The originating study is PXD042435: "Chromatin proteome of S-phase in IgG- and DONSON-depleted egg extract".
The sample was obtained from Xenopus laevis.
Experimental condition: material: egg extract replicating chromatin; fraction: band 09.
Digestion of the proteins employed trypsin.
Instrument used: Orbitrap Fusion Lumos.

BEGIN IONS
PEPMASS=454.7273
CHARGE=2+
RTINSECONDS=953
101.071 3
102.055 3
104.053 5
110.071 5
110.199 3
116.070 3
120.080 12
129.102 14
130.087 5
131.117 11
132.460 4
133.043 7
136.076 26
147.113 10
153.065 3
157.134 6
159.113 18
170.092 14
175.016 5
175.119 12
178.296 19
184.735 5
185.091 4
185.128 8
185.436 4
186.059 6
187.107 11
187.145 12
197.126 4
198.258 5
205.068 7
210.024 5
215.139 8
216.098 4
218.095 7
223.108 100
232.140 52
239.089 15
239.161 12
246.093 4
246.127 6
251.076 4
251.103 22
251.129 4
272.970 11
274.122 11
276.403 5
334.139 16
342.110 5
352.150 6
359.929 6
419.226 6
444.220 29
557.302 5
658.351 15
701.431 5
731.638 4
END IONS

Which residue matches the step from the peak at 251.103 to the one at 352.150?
The residue matching the gap of 101.047 is threonine (T), residue mass 101.048.

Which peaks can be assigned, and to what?
175.119 [y1 +R] | 232.140 [y2 +G] | 444.220 [y4 +PD] | 557.302 [y5 +L] | 658.351 [y6 +T] | 251.103 [b2 +SY] | 352.150 [b3 +T] | 334.139 [b3-H2O] | 223.108 [a2] | 187.145 [int(TL-CO)] | 197.126 [int(TL-H2O)] | 215.139 [int(TL)] | 136.076 [Y immonium]

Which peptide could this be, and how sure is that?
SYTLPDGR [0.98]

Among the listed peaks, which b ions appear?
b2 and b3.

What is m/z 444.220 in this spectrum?
m/z 444.220 is y4: the last 4 residues (PDGR), charge 1+.